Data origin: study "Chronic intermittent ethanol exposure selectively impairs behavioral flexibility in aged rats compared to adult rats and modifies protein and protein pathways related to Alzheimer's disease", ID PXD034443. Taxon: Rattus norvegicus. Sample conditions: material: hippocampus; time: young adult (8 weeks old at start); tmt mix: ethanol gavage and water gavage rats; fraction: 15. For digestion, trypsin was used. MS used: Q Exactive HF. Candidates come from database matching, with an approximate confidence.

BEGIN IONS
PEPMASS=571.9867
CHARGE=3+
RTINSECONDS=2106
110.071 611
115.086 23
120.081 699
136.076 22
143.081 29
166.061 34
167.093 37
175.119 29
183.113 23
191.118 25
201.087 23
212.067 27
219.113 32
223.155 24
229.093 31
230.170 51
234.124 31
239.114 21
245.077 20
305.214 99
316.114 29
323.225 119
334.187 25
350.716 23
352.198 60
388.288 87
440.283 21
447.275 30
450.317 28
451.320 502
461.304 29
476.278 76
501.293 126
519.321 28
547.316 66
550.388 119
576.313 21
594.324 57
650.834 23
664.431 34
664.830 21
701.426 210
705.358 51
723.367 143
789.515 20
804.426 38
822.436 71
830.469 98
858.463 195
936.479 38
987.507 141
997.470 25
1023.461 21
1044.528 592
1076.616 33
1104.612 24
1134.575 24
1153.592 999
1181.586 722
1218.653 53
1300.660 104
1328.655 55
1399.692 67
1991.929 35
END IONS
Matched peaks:
* 451.320 = y1
* 550.388 = y2
* 664.431 = y3
* 352.198 = b3
* 594.324 = b5
* 723.367 = b6
* 822.436 = b7
* 936.479 = b8
* 334.187 = b3-H2O
* 447.275 = b4-H2O
* 576.313 = b5-H2O
* 705.358 = b6-H2O
* 804.426 = b7-H2O
* 223.155 = a2
* 110.071 = immonium H
* 305.214 = cleaved tag
Leading candidate: LHTLEEVNNNVK(tmtpro)
Conf.: 99%
Molecular formula: C68[13C]7H125N19[15N]2O24
Precursor error: +0.0 ppm
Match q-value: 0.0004